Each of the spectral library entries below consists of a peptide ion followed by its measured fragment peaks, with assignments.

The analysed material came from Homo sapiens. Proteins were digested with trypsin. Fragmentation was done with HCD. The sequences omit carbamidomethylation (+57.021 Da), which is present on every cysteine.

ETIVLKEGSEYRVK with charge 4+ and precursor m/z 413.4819
101.0713 : 3.0%
102.0554 : 14.6% = a1
110.0716 : 16.7%
112.0759 : 3.2%
115.0870 : 1.7%
120.0810 : 17.5%
129.1023 : 100.0% = y1-18
130.0500 : 1.7%
130.0863 : 11.0% = y1-17
133.0430 : 1.9%
136.0757 : 18.6% = imm(Y)
139.0868 : 2.2%
140.0705 : 19.3%
143.1178 : 23.4%
147.1127 : 10.6% = y1
156.0766 : 2.9%
157.0972 : 1.8%
167.0811 : 2.8%
169.0608 : 2.9%
169.1335 : 3.7%
171.1131 : 2.9%
173.1283 : 2.8%
175.1190 : 6.6%
185.0920 : 9.2%
185.1648 : 22.3%
186.1234 : 2.4%
187.1440 : 11.7%
195.0751 : 2.5%
195.1127 : 2.2%
197.1279 : 2.9%
197.1644 : 2.1%
199.0708 : 1.9%
201.1235 : 3.1%
203.1031 : 2.0% = a2
207.1126 : 3.9%
213.0870 : 5.1% = b2-18
213.1227 : 1.7%
213.1595 : 5.0%
215.1393 : 2.2%
217.0819 : 1.8%
240.1341 : 4.9%
242.1858 : 7.1%
246.1806 : 2.3% = y2
258.1453 : 2.1%
266.1611 : 4.1%
280.1656 : 4.5%
283.1760 : 4.8% = y4(2+)
284.1717 : 6.2%
285.1331 : 4.2%
297.1561 : 2.6%
298.1764 : 2.0%
303.1456 : 2.9%
308.1602 : 5.5%
321.1863 : 6.7%
326.1713 : 2.9% = b3-18
350.6739 : 3.3%
360.1878 : 2.4%
365.8644 : 1.7% = y9(3+)
371.2285 : 3.5% = LKE internal
372.1811 : 2.2%
391.2078 : 1.8%
402.2821 : 3.5% = y3
403.5605 : 2.5% = y10(3+)
419.7259 : 4.1% = y7(2+)
431.2435 : 3.0%
436.9169 : 1.8%
437.2526 : 3.1%
466.2345 : 2.2%
475.2401 : 11.0% = y8-18(2+)
484.2456 : 8.5% = y8(2+)
491.2567 : 2.1%
492.2189 : 1.7%
502.2811 : 2.5%
531.7808 : 1.8%
539.2867 : 3.1% = y9-18(2+)
539.7813 : 5.2% = y9-17(2+)
548.2924 : 22.1% = y9(2+)
565.3458 : 14.2% = y4
589.3102 : 6.1%
590.3234 : 2.3%
593.2682 : 2.6%
596.3281 : 1.9%
604.8348 : 11.6% = y10(2+)
641.3685 : 1.8%
646.2830 : 1.9%
654.3694 : 3.5% = y11(2+)
663.3079 : 1.9%
694.3885 : 4.6% = y5
700.3395 : 3.6%
710.3421 : 2.3%
718.3513 : 4.8%
722.3087 : 1.7%
781.4190 : 2.9% = y6
821.4103 : 2.2% = y7-17
838.4419 : 15.2% = y7
840.4343 : 2.1%
949.4703 : 3.9% = y8-18
950.4686 : 4.2% = y8-18 13C
967.4830 : 20.9% = y8
1095.5767 : 1.8% = y9
Estimated probability: 0.99